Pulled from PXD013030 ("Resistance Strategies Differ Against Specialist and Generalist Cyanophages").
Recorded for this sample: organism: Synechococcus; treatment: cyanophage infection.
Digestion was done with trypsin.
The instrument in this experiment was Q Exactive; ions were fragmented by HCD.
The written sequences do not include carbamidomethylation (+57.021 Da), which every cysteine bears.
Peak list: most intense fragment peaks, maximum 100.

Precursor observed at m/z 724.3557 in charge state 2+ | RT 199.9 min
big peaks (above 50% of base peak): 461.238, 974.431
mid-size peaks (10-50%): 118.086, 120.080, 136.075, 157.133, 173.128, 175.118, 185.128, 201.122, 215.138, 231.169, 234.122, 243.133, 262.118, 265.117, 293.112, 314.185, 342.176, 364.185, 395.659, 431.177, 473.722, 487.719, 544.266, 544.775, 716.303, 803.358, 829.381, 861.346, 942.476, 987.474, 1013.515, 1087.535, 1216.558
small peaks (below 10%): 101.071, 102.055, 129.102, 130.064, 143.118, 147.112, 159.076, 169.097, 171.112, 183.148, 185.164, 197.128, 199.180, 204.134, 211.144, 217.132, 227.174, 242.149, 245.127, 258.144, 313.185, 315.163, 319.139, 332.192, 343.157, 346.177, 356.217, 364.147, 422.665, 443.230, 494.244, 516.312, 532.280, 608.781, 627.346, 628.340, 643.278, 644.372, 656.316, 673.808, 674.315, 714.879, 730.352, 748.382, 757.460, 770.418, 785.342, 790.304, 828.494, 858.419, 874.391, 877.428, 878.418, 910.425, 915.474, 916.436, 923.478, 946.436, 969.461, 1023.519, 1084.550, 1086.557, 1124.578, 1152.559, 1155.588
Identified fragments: y4+ at 461.238, imm. F at 120.080, a2+ at 157.133, y3+ at 364.185, b8+ at 803.358, b10+ at 987.474, b2+ at 185.128, y4-H2O+ at 443.230, y6-H2O+ at 627.346, y1-H2O+ at 102.055, b7+ at 656.316, b9+ at 916.436, b10-H2O+ at 969.461, y3-H2O+ at 346.177, b8-H2O+ at 785.342, int(DGGL) at 343.157, y5+ at 532.280, b10-CH4SO+ at 923.478
First choice: LAEDGGLM[Oxidation]IAPPFT
Assignment confidence: 0.90
Modified residues: oxidation on M8; Formula: C65H102N14O21S; Monoisotopic mass: 1446.7065 Da; Explained intensity: 22%; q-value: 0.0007